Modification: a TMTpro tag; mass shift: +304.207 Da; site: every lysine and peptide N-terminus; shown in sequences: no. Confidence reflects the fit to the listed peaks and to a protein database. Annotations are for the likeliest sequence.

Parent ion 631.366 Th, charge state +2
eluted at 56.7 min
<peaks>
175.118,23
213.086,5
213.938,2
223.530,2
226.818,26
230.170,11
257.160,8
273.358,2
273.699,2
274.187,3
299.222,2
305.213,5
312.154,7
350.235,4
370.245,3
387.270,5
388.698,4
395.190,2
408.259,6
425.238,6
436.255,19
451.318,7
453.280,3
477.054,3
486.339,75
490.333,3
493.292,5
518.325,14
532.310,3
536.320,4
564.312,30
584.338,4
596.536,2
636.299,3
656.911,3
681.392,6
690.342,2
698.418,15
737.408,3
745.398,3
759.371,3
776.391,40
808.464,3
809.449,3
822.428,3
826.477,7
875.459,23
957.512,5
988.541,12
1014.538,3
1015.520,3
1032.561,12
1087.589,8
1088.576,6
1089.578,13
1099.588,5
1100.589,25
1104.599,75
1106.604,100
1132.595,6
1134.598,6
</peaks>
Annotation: 175.118 = y1 +R, 274.187 = y2 +V, 387.270 = y3 +I, 486.339 = y4 +V, 698.418 = y6 +PD, 826.477 = y7 +Q, 436.255 = b1 +M, 564.312 = b2 +Q, 776.391 = b4 +PD, 875.459 = b5 +V, 988.541 = b6 +I, 257.160 = y2-NH3, 370.245 = y3-NH3, 584.338 = y5-NH3, 681.392 = y6-NH3, 808.464 = y7-H2O, 809.449 = y7-NH3, 759.371 = b4-NH3, 408.259 = a1, 536.320 = a2, 213.086 = int(PD), 312.154 = int(PDV), 425.238 = int(PDVI), 305.213 = intact tag
ID: MQPDVIVR
Estimated probability: 0.99
Other candidates: nothing close
PTMs: only the fixed ones
Calculated mass: 1260.7185 Da
Backbone bonds with an ion: 6 of 7
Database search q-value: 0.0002
Neutral mass: 1260.717 Da

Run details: Cleaved with trypsin. The measurements were made on Orbitrap Fusion Lumos.